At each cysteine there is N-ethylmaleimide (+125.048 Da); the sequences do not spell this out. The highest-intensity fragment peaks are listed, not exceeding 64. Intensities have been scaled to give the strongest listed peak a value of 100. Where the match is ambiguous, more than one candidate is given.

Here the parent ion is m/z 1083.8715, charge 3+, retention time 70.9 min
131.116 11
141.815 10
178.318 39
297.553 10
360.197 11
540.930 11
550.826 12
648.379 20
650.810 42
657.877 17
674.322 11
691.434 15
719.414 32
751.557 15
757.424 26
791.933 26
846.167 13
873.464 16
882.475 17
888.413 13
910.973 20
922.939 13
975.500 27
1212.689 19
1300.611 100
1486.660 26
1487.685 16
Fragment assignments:
360.20 y3
648.38 b13-H2O++
650.81 y12++
674.32 y6
719.41 b7
757.42 b15++
791.93 b16-H2O++
873.46 b17-H2O++
882.48 b17++
888.41 y8
910.97 b18++
975.50 b19++
1212.69 b12
1300.61 y12
1486.66 y14
Suggested sequence: RPGPTPLPPSVLTAESYGEPSLDDVNAEGQR
Probability: 90%
Alternatives: none
Elemental formula: C140H221N39O50 | Precursor mass error: -0.7 ppm | Matched intensity: 69% | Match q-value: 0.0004 | From protein: BY PROTMAP: gi|647403442|emb|CDR49556.1| RHTO0S28e00342g1_1 [Rhodosporidium toruloides] (FGENESH: predicted gene_5.247, A0A0K3CI09) | Location: 1645-1675 | Precursor neutral mass: 3248.593 Da | Order not fixed by the main ion series: R1-L7, P8-L12, T13-E15, S16-Y17, P20-D23, D24-V25, N26-E28, G29-R31

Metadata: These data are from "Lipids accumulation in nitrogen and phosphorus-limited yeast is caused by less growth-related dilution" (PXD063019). The study covers Yarrowia lipolytica and Rhodotorula toruloides. Recorded for this sample: strain: IFO0880; material: cells; method: label-free data-dependent acquisition, Orbitrap Fusion Lumos. Digestion protease: trypsin. Fragmentation technique: HCD.